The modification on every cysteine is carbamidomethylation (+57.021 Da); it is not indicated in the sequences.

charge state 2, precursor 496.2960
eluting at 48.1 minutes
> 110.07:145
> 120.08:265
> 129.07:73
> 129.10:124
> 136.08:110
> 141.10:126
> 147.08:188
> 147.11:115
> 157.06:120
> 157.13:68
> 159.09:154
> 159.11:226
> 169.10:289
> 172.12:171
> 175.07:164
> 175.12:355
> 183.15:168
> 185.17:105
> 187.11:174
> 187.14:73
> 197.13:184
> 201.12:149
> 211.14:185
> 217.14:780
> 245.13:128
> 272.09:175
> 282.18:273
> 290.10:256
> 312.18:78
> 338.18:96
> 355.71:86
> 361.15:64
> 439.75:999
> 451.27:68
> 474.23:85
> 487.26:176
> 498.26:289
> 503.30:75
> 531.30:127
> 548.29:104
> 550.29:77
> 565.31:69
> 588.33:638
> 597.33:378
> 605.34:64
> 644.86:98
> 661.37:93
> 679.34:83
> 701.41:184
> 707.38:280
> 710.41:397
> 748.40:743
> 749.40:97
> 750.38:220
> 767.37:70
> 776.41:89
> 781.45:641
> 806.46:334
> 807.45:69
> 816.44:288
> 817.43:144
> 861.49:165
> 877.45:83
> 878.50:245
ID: LPALVWHR - secure
PTMs: none
Elemental formula: C48H74N14O9
Monoisotopic mass: 990.5763 Da
Precursor error: +1.1 ppm
Matched intensity: 33%
Protein match: DENN domain-containing protein 10 (Dennd10, Q9D8N2)
Residues: 200-207
Order not fixed by the main ion series: none
Annotated peaks: 439.75 y7 2+ | 781.45 y6 | 710.41 y5 | 597.33 y4 | 175.12 y1 | 498.26 y3 | 282.18 b3 | 878.50 y7 | 211.14 b2 | 183.15 a2 | 159.09 Imm-W | 110.07 Imm-H | 355.71 y5 2+ | 312.18 y2

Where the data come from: Species of origin: Mus musculus. Digestion of the proteins employed trypsin. How were the spectra acquired? On Orbitrap Exploris 480, using HCD.